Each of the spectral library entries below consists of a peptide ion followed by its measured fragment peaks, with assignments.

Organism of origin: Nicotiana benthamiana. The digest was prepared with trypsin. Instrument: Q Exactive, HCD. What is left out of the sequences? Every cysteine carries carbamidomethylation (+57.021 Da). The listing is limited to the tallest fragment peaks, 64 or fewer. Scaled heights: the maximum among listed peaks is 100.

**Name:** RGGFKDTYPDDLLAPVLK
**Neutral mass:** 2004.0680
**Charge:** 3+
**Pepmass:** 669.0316
m/z  Intensity  label
167.0550  14
169.1332  13
175.1188  29
187.1432  18
197.1284  15
199.1799  14
200.1391  14
213.0864  14
215.1385  27
228.1337  16
239.0941  12
243.1336  16
260.1965  26  y2
322.1689  13  b6-H2O²⁺
328.1121  34  PDD internal
355.0699  21
355.1941  12
359.0275  73
361.0251  44
372.6924  16  b7-H2O²⁺
413.2053  12
429.0872  13
430.0883  15
435.2465  15
440.2251  25
441.1973  12  PDDL internal
449.2312  79
454.2219  23  b8-H2O²⁺
456.3175  76  y4
463.2271  13  b8²⁺
485.2822  33
527.3564  40  y5
540.8174  47  y10²⁺
546.3183  17  b5
554.2791  12  PDDLL internal
586.3324  30
594.2949  13
625.3216  13  PDDLLA internal
626.7829  14  b11²⁺
640.4402  38  y6
661.3380  40  b6
683.3289  16  b12²⁺
689.3746  21
714.3840  11
718.3708  21
719.3636  13
753.5228  14  y7
762.3865  15  b7
775.3821  17  b14²⁺
776.4049  41
780.3297  15
831.4529  19
847.4393  27
851.3660  21
868.5524  22  y8
897.4578  33  a8
918.4760  17
925.4484  62  b8
950.4316  13
983.5815  28  y9
994.5273  23
1078.5072  24
1080.6331  100  y10
1165.5400  17
How sure: confident, 99%